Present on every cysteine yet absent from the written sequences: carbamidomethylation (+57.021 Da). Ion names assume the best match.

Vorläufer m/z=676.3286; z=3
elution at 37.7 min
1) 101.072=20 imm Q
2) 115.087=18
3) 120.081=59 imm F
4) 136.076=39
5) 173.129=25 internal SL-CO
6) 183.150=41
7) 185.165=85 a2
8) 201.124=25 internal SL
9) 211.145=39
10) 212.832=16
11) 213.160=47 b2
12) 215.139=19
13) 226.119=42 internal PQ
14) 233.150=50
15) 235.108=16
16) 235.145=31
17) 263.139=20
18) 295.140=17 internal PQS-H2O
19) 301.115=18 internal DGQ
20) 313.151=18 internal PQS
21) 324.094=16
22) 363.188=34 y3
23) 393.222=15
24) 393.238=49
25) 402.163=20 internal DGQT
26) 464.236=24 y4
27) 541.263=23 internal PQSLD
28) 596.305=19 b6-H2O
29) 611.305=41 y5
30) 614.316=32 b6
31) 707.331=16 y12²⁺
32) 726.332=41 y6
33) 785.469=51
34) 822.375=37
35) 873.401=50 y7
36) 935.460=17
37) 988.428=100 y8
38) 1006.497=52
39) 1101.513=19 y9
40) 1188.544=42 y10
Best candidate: VLDGQTPQSLDFDFTSEK (almost certain, 99%)
Calculated monoisotopic mass: 2025.9531 Da
Precursor error: +5.3 ppm
Bond coverage: 10 of 17
From protein: Membrane protein insertase YidC (yidC, Q5ZR81)
Observed mass: 2025.964 Da
Termini: one end was not made by the enzyme
Order not shown by the fragments: V1-L2, D3-T6, P7-Q8, S16-K18

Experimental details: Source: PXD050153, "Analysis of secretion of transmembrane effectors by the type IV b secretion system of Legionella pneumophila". The biological material was derived from Legionella pneumophila. Proteolytic enzyme: trypsin. Instrument and fragmentation method: Q Exactive, HCD.